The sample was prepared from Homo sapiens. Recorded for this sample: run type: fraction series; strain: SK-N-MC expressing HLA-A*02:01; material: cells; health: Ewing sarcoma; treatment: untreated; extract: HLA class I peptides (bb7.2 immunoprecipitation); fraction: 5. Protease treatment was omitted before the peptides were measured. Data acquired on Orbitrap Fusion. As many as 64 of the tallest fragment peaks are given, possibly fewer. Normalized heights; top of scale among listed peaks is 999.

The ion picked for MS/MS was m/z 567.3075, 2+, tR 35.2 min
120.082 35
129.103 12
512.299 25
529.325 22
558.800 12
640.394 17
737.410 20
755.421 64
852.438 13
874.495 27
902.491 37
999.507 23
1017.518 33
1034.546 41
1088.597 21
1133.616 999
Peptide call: RLQGGKDFNV - 0.90
Formula: C49H80N16O15
Calculated mass: 1132.5989 Da
Backbone bonds with an ion: 4 of 9
Species: Homo sapiens
Measured neutral mass: 1132.600 Da
Residues whose order the peaks leave open: R1-G5, N9-V10
Ions assigned:
- 512.299: b_5
- 640.394: b_6
- 755.421: b_7
- 902.491: b_8
- 737.410: b_7-H2O
- 999.507: b_9-NH3
- 874.495: a_8
- 558.800: precursor-NH3++
- 120.082: immonium F